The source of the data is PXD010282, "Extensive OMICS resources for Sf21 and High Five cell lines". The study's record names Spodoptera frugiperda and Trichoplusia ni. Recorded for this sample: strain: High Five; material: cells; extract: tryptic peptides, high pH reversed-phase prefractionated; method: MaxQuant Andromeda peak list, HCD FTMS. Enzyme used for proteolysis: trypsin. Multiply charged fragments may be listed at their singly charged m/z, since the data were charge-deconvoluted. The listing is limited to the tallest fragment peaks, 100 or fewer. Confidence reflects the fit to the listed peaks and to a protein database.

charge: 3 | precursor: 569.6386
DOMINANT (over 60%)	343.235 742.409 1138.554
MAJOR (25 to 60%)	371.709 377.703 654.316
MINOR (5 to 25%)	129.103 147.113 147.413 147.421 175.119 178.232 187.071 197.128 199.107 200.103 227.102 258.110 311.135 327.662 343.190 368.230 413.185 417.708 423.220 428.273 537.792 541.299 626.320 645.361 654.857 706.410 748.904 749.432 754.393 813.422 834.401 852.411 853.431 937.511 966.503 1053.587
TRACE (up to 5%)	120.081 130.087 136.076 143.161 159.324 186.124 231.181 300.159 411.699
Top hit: RHC[Carbamidomethyl]SLPTIPEDILR - 90%
Mods: carbamidomethylation on C3
Calculated mass: 1705.8934 Da
Explained intensity: 34%
Bonds covered: 5 of 13
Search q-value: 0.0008
Neutral mass: 1705.894 Da
Labelled peaks:
m/z 742.409: y6
m/z 371.709: y6^2
m/z 654.316: b5
m/z 417.708: b7-H2O^2
m/z 834.401: b7-H2O
m/z 175.119: y1
m/z 645.361: y5
m/z 1053.587: y9
m/z 852.411: b7
m/z 327.662: b5^2
m/z 626.320: a5